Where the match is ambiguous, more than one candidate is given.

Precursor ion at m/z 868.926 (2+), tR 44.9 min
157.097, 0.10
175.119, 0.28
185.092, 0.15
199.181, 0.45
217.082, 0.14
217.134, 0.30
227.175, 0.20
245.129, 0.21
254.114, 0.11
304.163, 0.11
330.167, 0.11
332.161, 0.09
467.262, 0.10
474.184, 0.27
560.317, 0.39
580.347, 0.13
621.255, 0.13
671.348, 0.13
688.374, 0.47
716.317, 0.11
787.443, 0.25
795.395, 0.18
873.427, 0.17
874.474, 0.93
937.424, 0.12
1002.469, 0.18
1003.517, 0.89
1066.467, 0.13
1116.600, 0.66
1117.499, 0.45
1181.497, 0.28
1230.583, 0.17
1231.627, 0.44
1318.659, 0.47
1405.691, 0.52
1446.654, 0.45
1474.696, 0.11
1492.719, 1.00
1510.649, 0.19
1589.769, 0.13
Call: IISEIDEMQM[Oxidation]QVER [40%] / IISEIDEM[Oxidation]QMQVER [35%] / something else [25%]
Annotated peaks (top candidate): y1+ at 175.119, a2+ at 199.181, b2+ at 227.175, y2+ at 304.163, y7-CH4SO+ at 873.427, y7+ at 937.424, y8-CH4SO+ at 1002.469, y8+ at 1066.467, y9-CH4SO+ at 1117.499, y9+ at 1181.497, y10-CH4SO+ at 1230.583, y12-CH4SO+ at 1446.654, y12+ at 1510.649

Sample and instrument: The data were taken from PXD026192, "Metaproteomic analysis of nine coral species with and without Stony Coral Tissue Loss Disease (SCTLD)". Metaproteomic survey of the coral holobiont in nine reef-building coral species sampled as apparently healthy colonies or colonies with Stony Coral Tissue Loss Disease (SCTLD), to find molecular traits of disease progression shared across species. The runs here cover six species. Experimental condition: organism: Pseudodiploria strigosa; material: coral nubbin (tissue with skeleton). enzyme=trypsin. Tandem mass spectra were obtained on Orbitrap Fusion Lumos.